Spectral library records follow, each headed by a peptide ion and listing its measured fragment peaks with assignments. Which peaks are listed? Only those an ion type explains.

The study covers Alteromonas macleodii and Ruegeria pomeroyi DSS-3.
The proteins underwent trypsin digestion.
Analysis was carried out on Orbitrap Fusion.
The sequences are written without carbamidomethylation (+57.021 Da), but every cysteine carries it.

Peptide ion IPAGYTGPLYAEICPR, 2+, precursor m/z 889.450
(169.0967,28.5) int. PA
(175.1187,31.6) y1
(183.1491,32.0) a2
(211.1440,37.3) b2
(226.1186,58.0) int. PAG
(272.1701,29.9) y2
(282.1809,10.4) b3
(311.2087,7.7) a4
(322.1375,18.8) int. GYT
(339.2021,7.7) b4
(389.1805,47.0) int. PAGY
(432.2028,8.5) y3
(474.2707,29.9) a5
(502.2664,9.5) b5
(545.2839,27.4) y4
(660.3335,7.0) b7
(674.3223,9.1) y5
(745.3653,41.8) y6
(832.9045,34.4) y15²⁺
(833.4130,39.6) y15²⁺+i
(908.4219,33.5) y7
(1118.5597,64.1) y9
(1175.5873,100.0) y10
(1276.6395,98.6) y11
(1439.6969,20.8) y12
(1496.7291,36.5) y13
(1567.7615,43.7) y14
Conf.: confident

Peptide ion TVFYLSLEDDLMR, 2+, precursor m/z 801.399
(173.1285,86.7) a2
(175.1189,43.1) y1
(201.1234,89.0) b2
(229.1182,17.4) int. DL
(283.1441,39.7) int. FY-CO
(311.1394,31.3) int. FY
(330.1805,6.3) b3-H2O
(348.1913,39.4) b3
(419.2443,25.9) y3
(511.2554,11.5) b4
(534.2690,23.8) y4
(649.2990,19.1) y5
(778.3385,27.5) y6
(792.3992,31.5) prec-H2O²⁺
(978.4548,100.0) y8
(1091.5408,62.7) y9
(1254.6010,37.6) y10
(1401.6707,34.2) y11
Conf.: confident

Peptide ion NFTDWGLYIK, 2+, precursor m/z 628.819
(159.0914,17.6) Imm-W
(171.1127,4.5) int. GL
(234.1235,100.0) a2
(244.1086,6.9) b2-H2O
(245.0922,7.1) b2-NH3
(260.1969,12.9) y2
(262.1173,19.9) b2
(334.1760,10.8) int. GLY
(357.1915,7.0) int. WGL
(359.1340,11.1) int. DWG
(423.2599,21.3) y3
(460.1811,8.9) b4-H2O
(472.2186,5.5) int. DWGL
(536.3452,6.2) y4
(593.3654,22.0) y5
(779.4442,29.0) y6
(894.4721,22.8) y7
(995.5183,36.5) y8
Conf.: confident